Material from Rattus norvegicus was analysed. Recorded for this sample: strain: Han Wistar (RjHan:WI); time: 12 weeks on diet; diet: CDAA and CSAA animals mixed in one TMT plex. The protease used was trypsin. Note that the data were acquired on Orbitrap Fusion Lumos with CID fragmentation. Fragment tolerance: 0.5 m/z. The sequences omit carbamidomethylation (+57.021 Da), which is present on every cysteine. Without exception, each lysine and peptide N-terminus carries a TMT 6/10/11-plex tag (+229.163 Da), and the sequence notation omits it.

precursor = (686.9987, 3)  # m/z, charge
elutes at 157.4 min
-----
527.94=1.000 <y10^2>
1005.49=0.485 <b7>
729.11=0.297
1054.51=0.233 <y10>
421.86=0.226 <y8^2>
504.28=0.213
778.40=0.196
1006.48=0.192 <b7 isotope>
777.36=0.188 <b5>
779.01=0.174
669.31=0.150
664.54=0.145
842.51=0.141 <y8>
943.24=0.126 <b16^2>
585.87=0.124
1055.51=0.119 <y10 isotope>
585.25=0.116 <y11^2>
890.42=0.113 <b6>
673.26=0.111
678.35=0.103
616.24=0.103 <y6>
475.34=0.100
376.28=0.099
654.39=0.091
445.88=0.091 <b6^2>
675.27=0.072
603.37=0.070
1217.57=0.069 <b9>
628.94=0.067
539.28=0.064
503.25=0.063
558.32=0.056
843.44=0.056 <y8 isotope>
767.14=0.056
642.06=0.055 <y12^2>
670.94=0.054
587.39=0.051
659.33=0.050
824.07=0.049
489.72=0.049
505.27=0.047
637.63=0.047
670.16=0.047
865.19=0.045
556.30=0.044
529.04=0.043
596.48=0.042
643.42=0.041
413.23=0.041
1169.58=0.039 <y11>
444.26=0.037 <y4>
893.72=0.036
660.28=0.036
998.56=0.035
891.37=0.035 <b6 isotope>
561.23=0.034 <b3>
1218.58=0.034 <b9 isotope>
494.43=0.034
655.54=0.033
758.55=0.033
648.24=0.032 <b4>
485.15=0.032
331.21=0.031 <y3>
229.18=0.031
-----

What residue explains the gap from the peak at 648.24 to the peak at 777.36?
The two peaks differ by 129.12; this matches glutamate (E), residue mass 129.04.

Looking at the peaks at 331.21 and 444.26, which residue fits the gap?
The difference is 113.05, which corresponds to leucine or isoleucine (L/I), residue mass 113.08.

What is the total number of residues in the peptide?
Residues: 17.

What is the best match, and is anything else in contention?
AMESELDPDPEGDLGVR
Probability correct: 99%

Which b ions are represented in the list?
b3, b4, b5, b6, b7, b9 and b16.

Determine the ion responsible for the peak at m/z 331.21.
For m/z 331.21, the assignment is y3: the last 3 residues (GVR), charge 1+.